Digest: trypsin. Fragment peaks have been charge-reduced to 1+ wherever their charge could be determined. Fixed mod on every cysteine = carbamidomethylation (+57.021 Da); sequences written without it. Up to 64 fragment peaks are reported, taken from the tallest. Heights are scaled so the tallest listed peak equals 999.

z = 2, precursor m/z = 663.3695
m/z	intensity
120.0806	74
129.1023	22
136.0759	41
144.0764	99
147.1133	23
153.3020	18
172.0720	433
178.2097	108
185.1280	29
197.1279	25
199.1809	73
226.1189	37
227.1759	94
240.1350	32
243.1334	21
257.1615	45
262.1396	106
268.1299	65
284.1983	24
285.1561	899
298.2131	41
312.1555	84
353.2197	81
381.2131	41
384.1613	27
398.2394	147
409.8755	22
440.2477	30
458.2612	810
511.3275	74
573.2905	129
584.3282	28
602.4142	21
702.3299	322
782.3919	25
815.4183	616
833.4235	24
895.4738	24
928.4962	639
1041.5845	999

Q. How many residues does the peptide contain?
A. Its length is 12 residues.

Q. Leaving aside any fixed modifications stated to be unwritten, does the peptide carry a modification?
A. None.

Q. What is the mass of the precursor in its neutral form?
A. 1324.724 Da [(m/z − 1.00728) × 2].

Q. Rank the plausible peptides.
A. NGILLLEDPVDK [99%]

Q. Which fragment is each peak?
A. 129.1023 = y1-H2O, 144.0764 = a2, 147.1133 = y1, 172.0720 = b2, 197.1279 = internal PV, 199.1809 = internal IL-CO, 227.1759 = internal IL, 243.1334 = internal LE, 257.1615 = a3, 262.1396 = y2, 268.1299 = b3-NH3, 284.1983 = internal GIL, 285.1561 = b3, 312.1555 = internal DPV, 381.2131 = b4-NH3, 398.2394 = b4, 440.2477 = y4-H2O, 458.2612 = y4, 511.3275 = b5, 573.2905 = y5, 702.3299 = y6, 815.4183 = y7, 928.4962 = y8, 1041.5845 = y9

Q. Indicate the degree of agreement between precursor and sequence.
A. Calculated m/z 663.3692 implies an error of +0.5 ppm.

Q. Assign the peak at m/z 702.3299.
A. The identity of the m/z 702.3299 peak is y6: the last 6 residues (EDPVDK), charge 1+.

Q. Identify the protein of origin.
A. 1-phosphatidylinositol 4,5-bisphosphate phosphodiesterase gamma (LOC118277373, A0A9R0DG53, Spodoptera frugiperda), residues 509 to 520 (other genes whose proteins hold it: 1).